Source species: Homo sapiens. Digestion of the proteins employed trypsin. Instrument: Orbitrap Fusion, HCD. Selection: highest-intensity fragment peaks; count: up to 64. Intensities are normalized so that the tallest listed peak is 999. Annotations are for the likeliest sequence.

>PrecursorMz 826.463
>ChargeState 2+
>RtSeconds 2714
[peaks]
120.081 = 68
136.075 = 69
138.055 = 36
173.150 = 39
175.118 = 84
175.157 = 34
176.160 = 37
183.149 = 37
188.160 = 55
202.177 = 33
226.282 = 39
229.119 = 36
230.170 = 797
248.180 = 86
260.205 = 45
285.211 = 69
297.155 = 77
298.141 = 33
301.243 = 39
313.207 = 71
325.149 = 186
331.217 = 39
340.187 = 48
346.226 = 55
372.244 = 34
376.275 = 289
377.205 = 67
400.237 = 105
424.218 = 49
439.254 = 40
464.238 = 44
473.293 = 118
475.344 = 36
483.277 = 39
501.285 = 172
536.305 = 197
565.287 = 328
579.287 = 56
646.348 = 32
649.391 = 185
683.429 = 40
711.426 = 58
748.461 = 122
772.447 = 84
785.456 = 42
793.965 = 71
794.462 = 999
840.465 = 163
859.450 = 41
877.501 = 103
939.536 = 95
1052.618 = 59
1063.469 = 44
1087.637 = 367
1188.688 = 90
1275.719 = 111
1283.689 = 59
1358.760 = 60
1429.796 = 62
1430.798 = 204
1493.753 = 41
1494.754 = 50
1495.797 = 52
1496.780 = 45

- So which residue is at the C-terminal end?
  K (lysine).

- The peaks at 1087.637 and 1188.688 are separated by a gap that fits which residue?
  The peaks are 101.051 apart, matching threonine (T) with residue mass 101.048.

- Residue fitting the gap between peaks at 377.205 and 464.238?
  A gap of 87.033 fits serine (S), residue mass 87.032.

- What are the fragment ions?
  376.28 y1, 536.31 y2, 649.39 y3, 748.46 y4, 877.50 y5, 439.25 y5++, 1087.64 y7, 1188.69 y8, 1275.72 y9, 377.21 b1, 464.24 b2, 565.29 b3, 400.24 b2-CH4SO, 501.29 b3-CH4SO, 711.43 b5-CH4SO, 840.47 b6-CH4SO, 939.54 b7-CH4SO, 1052.62 b8-CH4SO, 794.46 p-CH4SO++, 340.19 internal PIE, 230.17 tag ion

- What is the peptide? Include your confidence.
  [+229.1629]-M[+15.9949]STPIEVLC[+57.0215]K[+229.1629], high, 99%

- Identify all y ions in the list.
  y1, y2, y3, y4, y5, y7, y8 and y9.

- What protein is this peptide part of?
  Casein kinase I isoform delta (CSNK1D, P48730), residues 233 to 242 (other genes whose proteins hold it: 1).

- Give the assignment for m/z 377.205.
  m/z 377.205 is due to b1, that is, the first residue (M), charge 1+.